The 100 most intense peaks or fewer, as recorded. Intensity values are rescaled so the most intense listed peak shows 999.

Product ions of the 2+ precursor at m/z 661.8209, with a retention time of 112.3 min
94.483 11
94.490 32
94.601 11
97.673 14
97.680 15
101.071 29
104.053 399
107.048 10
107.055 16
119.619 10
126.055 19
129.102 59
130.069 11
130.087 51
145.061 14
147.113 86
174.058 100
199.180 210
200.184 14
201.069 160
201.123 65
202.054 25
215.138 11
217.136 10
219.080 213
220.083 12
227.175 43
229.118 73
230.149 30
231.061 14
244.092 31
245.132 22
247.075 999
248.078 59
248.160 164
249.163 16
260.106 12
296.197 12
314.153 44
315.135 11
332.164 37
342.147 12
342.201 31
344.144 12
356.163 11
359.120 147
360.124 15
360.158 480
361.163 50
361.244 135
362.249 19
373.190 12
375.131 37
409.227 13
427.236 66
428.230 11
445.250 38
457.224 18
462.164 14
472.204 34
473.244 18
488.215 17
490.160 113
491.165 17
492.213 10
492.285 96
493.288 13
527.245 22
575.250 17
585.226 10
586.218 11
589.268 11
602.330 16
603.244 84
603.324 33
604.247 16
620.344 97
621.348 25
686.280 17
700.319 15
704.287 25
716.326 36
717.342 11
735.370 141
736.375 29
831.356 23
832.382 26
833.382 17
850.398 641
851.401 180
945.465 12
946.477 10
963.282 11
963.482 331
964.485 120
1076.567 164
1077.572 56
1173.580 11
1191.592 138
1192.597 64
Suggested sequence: MDLIDDQMLTK
Reliability: confident, 99%
Alternative assignments: none
Modifications: none
Theoretical neutral mass: 1321.6258 Da
Precursor mass error: +1.1 ppm
Matched intensity: 86%
Backbone bonds with an ion: 10 of 10
Source protein: Uncharacterized protein (LtaPh_3008400, A0A640KT07)
Organism: Leishmania tarentolae
Assignments: y1 (147.113), y2 (248.160), y3 (361.244), y4 (492.285), y5 (620.344), y6 (735.370), y7 (850.398), y8 (963.482), y9 (1076.567), y10 (1191.592), b2 (247.075), b3 (360.158), b4 (473.244), b7 (831.356), y1-H2O (129.102), y1-NH3 (130.087), y2-H2O (230.149), y5-H2O (602.330), y7-H2O (832.382), y8-H2O (945.465), y10-H2O (1173.580), b3-H2O (342.147), a2 (219.080), a3 (332.164), a4 (445.250), internal LI-CO (199.180), internal DL-CO (201.123), internal LT (215.138), internal ML-CO (217.136), internal LI (227.175), internal DL (229.118), internal DD (231.061), internal DQ (244.092), internal ML (245.132), internal QM (260.106), internal DLI (342.201), internal IDD (344.144), internal DDQ (359.120), internal QML (373.190), internal DQM (375.131), internal IDDQ (472.204), internal DQML (488.215), internal DDQM (490.160), immonium Q (101.071), immonium M (104.053), internal LI-CO 13C (200.184), a2 13C (220.083), b2 13C (248.078), y2 13C (249.163), internal DDQ 13C (360.124), b3 13C (361.163), y3 13C (362.249), internal DDQM 13C (491.165), y4 13C (493.288), y5 13C (621.348), y6 13C (736.375), y7-H2O 13C (833.382), y7 13C (851.401), y8-H2O 13C (946.477), y8 13C (964.485), y9 13C (1077.572), y10 13C (1192.597)

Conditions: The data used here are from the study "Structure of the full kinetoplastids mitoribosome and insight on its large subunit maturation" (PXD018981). Organisms in this study: Leishmania tarentolae and Trypanosoma cruzi cruzi. Proteins were subjected to digestion with trypsin. The instrument was Q Exactive, and the fragmentation method was HCD.